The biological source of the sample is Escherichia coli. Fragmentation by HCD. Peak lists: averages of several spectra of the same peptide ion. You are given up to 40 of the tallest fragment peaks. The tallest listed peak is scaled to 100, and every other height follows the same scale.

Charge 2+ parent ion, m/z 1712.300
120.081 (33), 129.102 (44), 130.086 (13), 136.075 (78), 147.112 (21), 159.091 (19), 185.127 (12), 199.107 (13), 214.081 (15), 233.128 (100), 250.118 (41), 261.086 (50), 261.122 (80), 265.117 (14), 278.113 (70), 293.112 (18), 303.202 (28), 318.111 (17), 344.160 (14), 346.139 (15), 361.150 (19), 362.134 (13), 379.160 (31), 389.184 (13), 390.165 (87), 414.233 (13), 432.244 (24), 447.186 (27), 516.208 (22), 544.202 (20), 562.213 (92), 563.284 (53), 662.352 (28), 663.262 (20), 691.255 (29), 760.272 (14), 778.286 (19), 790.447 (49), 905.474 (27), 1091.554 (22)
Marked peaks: 120.081 (imm F) | 129.102 (y1-H2O) | 130.086 (y1-NH3) | 136.075 (imm Y) | 147.112 (y1) | 159.091 (imm W) | 185.127 (LA internal) | 199.107 (TP internal) | 233.128 (PY-CO internal) | 250.118 (a2) | 261.086 (b2-NH3) | 261.122 (PY internal) | 265.117 (YT internal) | 278.113 (b2) | 293.112 (YE internal) | 303.202 (y3) | 318.111 (MEG internal) | 361.150 (b3-H2O) | 362.134 (b3-NH3) | 379.160 (b3) | 390.165 (PYE internal) | 414.233 (y4-H2O) | 432.244 (y4) | 447.186 (PYEG internal) | 562.213 (PYEGD internal) | 563.284 (y5) | 662.352 (y6) | 691.255 (PYEGDE internal) | 790.447 (y7) | 905.474 (y8) | 1091.554 (y9)
Potential peptides: {"NYTPYEGDESFLAGATEATTTLWDKVMEGVK": 0.90}
Monoisotopic mass: 3422.5864 Da | Cleavages seen: 10 of 30 | Taxon: Escherichia coli | Order not fixed by the main ion series: N1-Y2, P4-L22, G29-V30